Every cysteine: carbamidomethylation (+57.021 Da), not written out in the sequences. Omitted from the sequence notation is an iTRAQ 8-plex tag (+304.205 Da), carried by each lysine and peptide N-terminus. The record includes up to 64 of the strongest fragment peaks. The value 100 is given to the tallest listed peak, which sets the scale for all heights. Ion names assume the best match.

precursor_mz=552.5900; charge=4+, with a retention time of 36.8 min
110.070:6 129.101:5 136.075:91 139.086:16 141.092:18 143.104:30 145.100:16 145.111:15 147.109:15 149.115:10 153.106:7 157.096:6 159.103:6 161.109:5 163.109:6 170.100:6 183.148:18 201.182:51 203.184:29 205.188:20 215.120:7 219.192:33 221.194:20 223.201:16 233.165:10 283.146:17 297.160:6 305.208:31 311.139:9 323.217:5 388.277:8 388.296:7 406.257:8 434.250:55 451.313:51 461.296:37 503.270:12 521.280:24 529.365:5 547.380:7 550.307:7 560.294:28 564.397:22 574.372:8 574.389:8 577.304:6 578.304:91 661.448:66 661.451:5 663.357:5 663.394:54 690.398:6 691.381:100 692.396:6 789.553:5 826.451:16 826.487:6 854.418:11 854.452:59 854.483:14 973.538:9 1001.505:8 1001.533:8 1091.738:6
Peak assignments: y1 +K 451.313, y2 +L 564.397, y3 +P 661.451, y4^2+ +K 547.380, b1 +E 434.250, b2 +S 521.280, b3 +G 578.304, b4 +L 691.381, b5 +Y 854.452, b6 +F 1001.533, b2-H2O 503.270, b3-H2O 560.294, a1 406.257, a3 550.307, a4 663.394, a5 826.451, Y immonium 136.075, tag ion 305.208
Peptide call: ESGLYFIKPLK
ID confidence: confident, 99%
Other candidates: n/a
Modified residues: only the fixed ones | Theoretical neutral mass: 2206.3494 Da | Share of listed intensity explained: 52% | Bond coverage: 10 of 10 | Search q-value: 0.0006 | From protein: Fibrinogen C-terminal domain-containing protein (FGG, A0ABI7YZQ5) | Position in protein: 200-210 | Precursor neutral mass: 2206.331 Da

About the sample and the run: Species sampled: Felis catus. Sample details: time: 7 days post-infection. Peptides were generated by digestion with trypsin. Measurements were performed with TripleTOF 5600 as the instrument.